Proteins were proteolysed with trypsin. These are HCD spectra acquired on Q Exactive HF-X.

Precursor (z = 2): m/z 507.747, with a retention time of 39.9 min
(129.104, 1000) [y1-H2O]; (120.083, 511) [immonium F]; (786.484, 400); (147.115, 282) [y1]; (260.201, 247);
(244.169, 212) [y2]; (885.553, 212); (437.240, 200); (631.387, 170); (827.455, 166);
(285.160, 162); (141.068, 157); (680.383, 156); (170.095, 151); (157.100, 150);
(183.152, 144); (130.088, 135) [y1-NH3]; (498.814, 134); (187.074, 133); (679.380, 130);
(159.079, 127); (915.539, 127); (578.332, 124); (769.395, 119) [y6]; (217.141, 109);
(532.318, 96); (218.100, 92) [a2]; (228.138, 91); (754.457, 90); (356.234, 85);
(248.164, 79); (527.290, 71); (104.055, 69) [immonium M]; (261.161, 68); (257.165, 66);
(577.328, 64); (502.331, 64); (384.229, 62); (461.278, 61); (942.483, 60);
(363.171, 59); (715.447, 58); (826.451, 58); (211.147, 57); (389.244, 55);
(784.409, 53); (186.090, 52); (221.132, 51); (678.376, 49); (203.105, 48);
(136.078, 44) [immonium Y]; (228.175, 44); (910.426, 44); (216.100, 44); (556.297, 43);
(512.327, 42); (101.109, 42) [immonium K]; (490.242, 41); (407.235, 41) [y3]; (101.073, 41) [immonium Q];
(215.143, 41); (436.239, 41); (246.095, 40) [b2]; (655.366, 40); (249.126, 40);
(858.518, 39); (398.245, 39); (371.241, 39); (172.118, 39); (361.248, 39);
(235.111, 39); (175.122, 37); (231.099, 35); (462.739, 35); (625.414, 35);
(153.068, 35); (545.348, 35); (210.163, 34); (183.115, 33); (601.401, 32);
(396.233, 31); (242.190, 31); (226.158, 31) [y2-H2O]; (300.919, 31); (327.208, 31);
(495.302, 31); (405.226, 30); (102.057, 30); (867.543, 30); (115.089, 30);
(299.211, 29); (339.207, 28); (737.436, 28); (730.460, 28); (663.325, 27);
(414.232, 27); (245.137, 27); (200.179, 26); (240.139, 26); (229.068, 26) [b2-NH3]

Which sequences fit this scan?
NMSQFYPK [85%] / something unlisted [15%]

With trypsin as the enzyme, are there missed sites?
Missed cleavages: none.

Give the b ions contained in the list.
b2.